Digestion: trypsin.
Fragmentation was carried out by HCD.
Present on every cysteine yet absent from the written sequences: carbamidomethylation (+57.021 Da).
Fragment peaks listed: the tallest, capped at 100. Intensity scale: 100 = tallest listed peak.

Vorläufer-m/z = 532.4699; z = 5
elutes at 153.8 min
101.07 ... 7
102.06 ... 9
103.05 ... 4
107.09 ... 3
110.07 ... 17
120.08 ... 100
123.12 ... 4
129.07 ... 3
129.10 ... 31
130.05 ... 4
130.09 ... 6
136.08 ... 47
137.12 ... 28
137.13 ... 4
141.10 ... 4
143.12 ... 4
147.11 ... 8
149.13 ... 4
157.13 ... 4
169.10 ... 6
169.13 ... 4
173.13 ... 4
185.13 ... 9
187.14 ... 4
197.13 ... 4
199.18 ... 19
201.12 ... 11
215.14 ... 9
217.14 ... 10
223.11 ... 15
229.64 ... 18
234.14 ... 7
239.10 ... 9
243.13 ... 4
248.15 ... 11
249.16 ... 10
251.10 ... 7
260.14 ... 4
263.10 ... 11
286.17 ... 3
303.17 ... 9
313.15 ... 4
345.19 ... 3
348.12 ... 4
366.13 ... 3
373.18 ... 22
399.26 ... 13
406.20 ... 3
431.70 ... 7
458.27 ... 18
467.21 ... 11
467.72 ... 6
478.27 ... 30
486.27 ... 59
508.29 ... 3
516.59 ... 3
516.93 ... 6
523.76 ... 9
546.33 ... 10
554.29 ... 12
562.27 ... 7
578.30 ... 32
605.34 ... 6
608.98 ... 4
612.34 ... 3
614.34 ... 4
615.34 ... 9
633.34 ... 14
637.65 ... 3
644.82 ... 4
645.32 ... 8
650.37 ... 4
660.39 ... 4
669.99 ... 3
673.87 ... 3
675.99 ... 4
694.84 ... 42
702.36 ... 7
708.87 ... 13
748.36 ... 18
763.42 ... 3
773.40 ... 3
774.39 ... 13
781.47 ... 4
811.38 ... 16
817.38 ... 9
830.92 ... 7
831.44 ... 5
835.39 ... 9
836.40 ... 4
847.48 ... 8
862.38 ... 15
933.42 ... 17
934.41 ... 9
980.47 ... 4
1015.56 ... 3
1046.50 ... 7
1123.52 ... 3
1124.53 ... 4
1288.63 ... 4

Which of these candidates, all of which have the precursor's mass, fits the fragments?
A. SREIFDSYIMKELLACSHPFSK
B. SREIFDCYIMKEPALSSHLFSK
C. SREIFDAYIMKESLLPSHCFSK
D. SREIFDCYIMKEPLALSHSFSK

A
Matching the b and y ions to the spectrum gives 24 for A, 9 for B, 10 for C and 9 for D.

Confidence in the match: 0.99
Annotated peaks: 102.06 (imm(E)), 110.07 (imm(H)), 120.08 (imm(F)), 129.10 (y1-H2O), 130.09 (y1-NH3), 136.08 (imm(Y)), 147.11 (y1), 157.13 (internal-LA-CO), 185.13 (internal-LA), 215.14 (internal-EI-CO), 223.11 (internal-SY-CO), 234.14 (y2), 243.13 (internal-EI), 251.10 (internal-SY), 260.14 (internal-MK), 263.10 (internal-FD), 345.19 (a3), 348.12 (internal-DSY-H2O), 366.13 (internal-DSY), 373.18 (b3), 431.70 (y7++), 458.27 (a4), 467.21 (y8++), 478.27 (y4), 486.27 (b4), 516.59 (y13+++), 523.76 (y9++), 554.29 (y14+++), 605.34 (a5), 633.34 (b5), 637.65 (y16+++), 644.82 (y11++), 675.99 (y17+++), 702.36 (y6), 708.87 (y12++), 748.36 (b6), 774.39 (y13++), 817.38 (b7-H2O), 830.92 (y14++), 835.39 (b7), 862.38 (y7), 933.42 (y8), 1046.50 (y9), 1288.63 (y11)